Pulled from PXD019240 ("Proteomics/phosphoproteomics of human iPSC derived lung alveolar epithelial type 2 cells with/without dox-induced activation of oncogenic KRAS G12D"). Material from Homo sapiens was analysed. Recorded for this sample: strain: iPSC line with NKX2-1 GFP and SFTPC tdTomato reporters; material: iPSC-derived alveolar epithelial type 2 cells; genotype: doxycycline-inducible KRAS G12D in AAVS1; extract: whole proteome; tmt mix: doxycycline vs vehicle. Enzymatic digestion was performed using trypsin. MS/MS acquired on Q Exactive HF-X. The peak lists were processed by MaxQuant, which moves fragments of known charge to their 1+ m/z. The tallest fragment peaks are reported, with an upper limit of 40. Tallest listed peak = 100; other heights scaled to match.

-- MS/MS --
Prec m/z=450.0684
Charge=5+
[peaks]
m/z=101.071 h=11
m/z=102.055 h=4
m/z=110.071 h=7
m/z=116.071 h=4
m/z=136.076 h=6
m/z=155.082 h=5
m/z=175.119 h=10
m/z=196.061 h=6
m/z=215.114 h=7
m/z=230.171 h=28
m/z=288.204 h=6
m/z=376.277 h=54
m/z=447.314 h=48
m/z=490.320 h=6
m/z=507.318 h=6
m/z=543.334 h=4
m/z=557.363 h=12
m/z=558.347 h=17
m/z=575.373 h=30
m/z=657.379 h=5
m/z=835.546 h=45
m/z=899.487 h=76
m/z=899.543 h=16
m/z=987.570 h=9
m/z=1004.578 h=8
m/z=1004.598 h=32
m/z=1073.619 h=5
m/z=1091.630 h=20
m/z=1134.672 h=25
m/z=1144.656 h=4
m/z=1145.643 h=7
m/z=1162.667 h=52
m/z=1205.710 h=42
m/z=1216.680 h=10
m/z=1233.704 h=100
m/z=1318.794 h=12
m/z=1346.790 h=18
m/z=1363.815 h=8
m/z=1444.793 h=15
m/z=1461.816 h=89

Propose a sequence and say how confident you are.
[TMT6plex]-RRPLHDSAALDPLQAK[TMT6plex]
How sure: 99%

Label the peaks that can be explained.
376.28: y1; 447.31: y2; 575.37: y3; 507.32: y7²⁺; 1004.60: b6; 1091.63: b7; 1162.67: b8; 1233.70: b9; 1346.79: b10; 1461.82: b11; 557.36: y3-H2O; 558.35: y3-NH3; 987.57: b6-NH3; 1073.62: b7-H2O; 1144.66: b8-H2O; 1145.64: b8-NH3; 1216.68: b9-NH3; 1444.79: b11-NH3; 1134.67: a8; 1205.71: a9; 1318.79: a10; 101.07: Imm-Q; 110.07: Imm-H; 230.17: cleaved tag